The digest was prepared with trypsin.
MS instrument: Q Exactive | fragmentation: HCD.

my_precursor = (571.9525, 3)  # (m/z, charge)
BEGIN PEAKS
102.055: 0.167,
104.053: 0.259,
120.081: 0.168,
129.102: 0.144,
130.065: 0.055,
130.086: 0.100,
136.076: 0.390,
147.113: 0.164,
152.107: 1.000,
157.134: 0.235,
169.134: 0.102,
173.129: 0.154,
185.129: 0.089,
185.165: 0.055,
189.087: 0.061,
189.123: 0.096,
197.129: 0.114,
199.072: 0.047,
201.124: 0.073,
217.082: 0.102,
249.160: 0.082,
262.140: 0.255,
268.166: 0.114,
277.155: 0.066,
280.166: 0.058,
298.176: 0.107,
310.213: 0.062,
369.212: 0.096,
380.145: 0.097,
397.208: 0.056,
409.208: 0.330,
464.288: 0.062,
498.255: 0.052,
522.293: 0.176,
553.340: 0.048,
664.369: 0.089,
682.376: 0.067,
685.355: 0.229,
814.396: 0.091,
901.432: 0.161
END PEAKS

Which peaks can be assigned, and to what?
m/z 147.113: y1 +K
m/z 262.140: y2 +D
m/z 409.208: y3 +F
m/z 522.293: y4 +L
m/z 685.355: y5 +Y
m/z 814.396: y6 +E
m/z 901.432: y7 +S
m/z 185.129: b2 +AL
m/z 553.340: b5 +TK[+68.0262]A
m/z 682.376: b6 +E
m/z 129.102: y1-H2O
m/z 130.086: y1-NH3
m/z 268.166: b3-H2O
m/z 464.288: b4-H2O
m/z 664.369: b6-H2O
m/z 157.134: a2
m/z 189.087: int SE-CO
m/z 199.072: int SE-H2O
m/z 217.082: int SE
m/z 249.160: int YL-CO
m/z 277.155: int YL
m/z 280.166: int TK[+68.0262]-H2O
m/z 298.176: int TK[+68.0262]
m/z 369.212: int TK[+68.0262]A
m/z 380.145: int SEY
m/z 397.208: int K[+68.0262]AE
m/z 498.255: int TK[+68.0262]AE
m/z 102.055: imm(E)
m/z 104.053: imm(M)
m/z 120.081: imm(F)
m/z 136.076: imm(Y)

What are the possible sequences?
ALTK[+68.0262]AEMSEYLFDK - 99%

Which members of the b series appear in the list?
b2, b5 and b6.